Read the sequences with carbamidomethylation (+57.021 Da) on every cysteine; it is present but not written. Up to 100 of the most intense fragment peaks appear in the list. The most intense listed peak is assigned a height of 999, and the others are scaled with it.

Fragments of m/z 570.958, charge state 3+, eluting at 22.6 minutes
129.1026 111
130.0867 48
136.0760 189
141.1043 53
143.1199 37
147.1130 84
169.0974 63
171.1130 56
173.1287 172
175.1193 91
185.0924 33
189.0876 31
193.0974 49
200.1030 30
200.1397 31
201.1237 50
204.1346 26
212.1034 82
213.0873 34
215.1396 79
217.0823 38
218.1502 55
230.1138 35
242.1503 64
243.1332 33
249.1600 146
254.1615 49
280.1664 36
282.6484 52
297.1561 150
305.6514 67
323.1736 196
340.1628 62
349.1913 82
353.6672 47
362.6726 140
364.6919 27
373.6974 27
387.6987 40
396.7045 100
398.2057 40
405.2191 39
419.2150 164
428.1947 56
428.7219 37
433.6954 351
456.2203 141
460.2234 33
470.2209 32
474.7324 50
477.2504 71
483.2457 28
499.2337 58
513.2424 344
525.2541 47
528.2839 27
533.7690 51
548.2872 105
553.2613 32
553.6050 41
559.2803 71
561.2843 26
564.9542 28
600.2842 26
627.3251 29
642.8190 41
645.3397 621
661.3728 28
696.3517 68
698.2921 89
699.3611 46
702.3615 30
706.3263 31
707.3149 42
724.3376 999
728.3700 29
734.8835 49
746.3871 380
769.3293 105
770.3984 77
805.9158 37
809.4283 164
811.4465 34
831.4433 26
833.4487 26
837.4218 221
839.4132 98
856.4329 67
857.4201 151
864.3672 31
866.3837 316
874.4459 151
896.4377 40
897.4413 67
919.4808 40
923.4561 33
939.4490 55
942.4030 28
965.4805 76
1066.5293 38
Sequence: RPSDGPNIQTPAQMAK
ID confidence: 0.99
Modifications: none; Theoretical neutral mass: 1709.8519 Da; Explained intensity: 64%; Bonds covered: 13 of 15; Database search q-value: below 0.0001; From protein: Succinate dehydrogenase iron-sulfur subunit (GPY51_18460, A0A6L9JNA0); Neutral mass: 1709.852 Da; Residues whose order the peaks leave open: R1-P2, S3-D4
Peak labels:
* 129.1026 = y1-H2O
* 130.0867 = y1-NH3
* 141.1043 = PA-CO internal
* 147.1130 = y1
* 169.0974 = PA internal
* 185.0924 = PS internal
* 200.1030 = AQ internal
* 200.1397 = y2-H2O
* 201.1237 = y2-NH3
* 212.1034 = PN internal
* 218.1502 = y2
* 230.1138 = QT internal
* 242.1503 = IQ internal
* 254.1615 = b2
* 297.1561 = PAQ internal
* 305.6514 = b6++
* 323.1736 = y6++
* 349.1913 = y3
* 353.6672 = b7-H2O++
* 362.6726 = b7++
* 364.6919 = y7-H2O++
* 373.6974 = y7++
* 398.2057 = QTPA internal
* 419.2150 = b8++
* 428.1947 = PAQM internal
* 428.7219 = y8-H2O++
* 456.2203 = b4
* 460.2234 = y4-NH3
* 474.7324 = b9-NH3++
* 477.2504 = y4
* 483.2457 = b9++
* 499.2337 = PAQMA internal
* 513.2424 = b5
* 525.2541 = b10-NH3++
* 533.7690 = b10++
* 548.2872 = y5
* 564.9542 = parent-H2O+++
* 645.3397 = y6
* 696.3517 = a7
* 706.3263 = b7-H2O
* 707.3149 = b7-NH3
* 724.3376 = b7
* 728.3700 = y7-H2O
* 746.3871 = y7
* 809.4283 = a8
* 837.4218 = b8
* 856.4329 = y8-H2O
* 857.4201 = y8-NH3
* 874.4459 = y8
* 965.4805 = b9
* 1066.5293 = b10

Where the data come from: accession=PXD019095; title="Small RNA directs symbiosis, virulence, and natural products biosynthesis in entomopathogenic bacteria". The sample originates from Photorhabdus laumondii. Protease: trypsin. The peptides were measured on Q Exactive.